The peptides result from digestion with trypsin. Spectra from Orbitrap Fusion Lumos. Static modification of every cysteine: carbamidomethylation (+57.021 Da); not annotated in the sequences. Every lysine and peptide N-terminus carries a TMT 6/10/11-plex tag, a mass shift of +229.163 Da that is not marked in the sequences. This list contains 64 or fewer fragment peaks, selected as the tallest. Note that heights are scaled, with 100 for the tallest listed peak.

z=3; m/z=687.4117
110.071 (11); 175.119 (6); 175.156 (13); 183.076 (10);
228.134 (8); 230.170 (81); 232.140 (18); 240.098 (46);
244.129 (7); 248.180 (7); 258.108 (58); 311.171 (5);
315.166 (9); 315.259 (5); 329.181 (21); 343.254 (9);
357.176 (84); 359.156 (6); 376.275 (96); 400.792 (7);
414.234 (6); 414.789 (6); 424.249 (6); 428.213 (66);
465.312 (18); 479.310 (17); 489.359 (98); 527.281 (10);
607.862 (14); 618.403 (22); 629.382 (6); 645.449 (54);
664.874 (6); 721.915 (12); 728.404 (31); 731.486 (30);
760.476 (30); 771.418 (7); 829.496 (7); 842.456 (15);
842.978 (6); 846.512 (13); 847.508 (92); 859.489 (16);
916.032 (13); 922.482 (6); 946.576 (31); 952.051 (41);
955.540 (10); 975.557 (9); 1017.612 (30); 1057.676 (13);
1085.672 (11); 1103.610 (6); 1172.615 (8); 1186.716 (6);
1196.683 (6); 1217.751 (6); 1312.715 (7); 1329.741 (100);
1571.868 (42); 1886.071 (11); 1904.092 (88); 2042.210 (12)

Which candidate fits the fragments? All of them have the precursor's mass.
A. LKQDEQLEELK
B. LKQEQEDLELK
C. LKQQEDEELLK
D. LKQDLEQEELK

It's B: LKQEQEDLELK. Counting the matched b and y ions gives 9 for A, 17 for B, 11 for C and 9 for D.

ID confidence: 0.99
Marked peaks:
1329.741,b_7
489.359,y_2
376.275,y_1
230.170,whole tag
1571.868,b_9
731.486,y_4
618.403,y_3
479.310,b_4++
859.489,y_10++
607.862,b_6++
1057.676,a_5
846.512,y_5
721.915,b_8++
1085.672,b_5
343.254,b_1
975.557,y_6
1312.715,b_7-NH3
842.978,b_10++
1103.610,y_7
414.789,b_3++
315.259,a_1